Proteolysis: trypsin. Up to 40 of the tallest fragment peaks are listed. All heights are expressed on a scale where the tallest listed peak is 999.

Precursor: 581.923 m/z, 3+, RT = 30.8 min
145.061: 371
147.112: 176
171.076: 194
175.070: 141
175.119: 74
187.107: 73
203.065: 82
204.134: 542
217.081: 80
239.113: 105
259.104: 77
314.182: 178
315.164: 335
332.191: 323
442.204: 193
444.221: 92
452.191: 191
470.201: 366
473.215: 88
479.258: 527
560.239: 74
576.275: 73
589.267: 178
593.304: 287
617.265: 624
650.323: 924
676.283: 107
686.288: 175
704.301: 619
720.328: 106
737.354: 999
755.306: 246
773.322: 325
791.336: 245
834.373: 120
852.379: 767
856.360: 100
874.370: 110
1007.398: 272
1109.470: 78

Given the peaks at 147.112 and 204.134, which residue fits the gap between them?
The observed gap, 57.022, agrees with the residue mass of glycine (G), 57.021.

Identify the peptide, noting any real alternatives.
SGSTHFSSTDSGNFQGK
Match confidence: 0.99
Other contenders: -

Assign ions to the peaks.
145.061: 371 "b2"
147.112: 176 "y1"
171.076: 194 "none"
175.070: 141 "internal SS"
175.119: 74 "none"
187.107: 73 "y2-NH3"
203.065: 82 "internal DS"
204.134: 542 "y2"
217.081: 80 "internal TD"
239.113: 105 "internal TH"
259.104: 77 "internal SGN"
314.182: 178 "y3-H2O"
315.164: 335 "y3-NH3"
332.191: 323 "y3"
442.204: 193 "a5"
444.221: 92 "none"
452.191: 191 "b5-H2O"
470.201: 366 "b5"
473.215: 88 "internal STHF"
479.258: 527 "y4"
560.239: 74 "none"
576.275: 73 "y5-NH3"
589.267: 178 "a6"
593.304: 287 "y5"
617.265: 624 "b6"
650.323: 924 "y6"
676.283: 107 "none"
686.288: 175 "b7-H2O"
704.301: 619 "b7"
720.328: 106 "y7-NH3"
737.354: 999 "y7"
755.306: 246 "none"
773.322: 325 "b8-H2O"
791.336: 245 "b8"
834.373: 120 "y8-H2O"
852.379: 767 "y8"
856.360: 100 "none"
874.370: 110 "b9-H2O"
1007.398: 272 "b10"
1109.470: 78 "y11-H2O"

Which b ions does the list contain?
b2, b5, b6, b7, b8 and b10.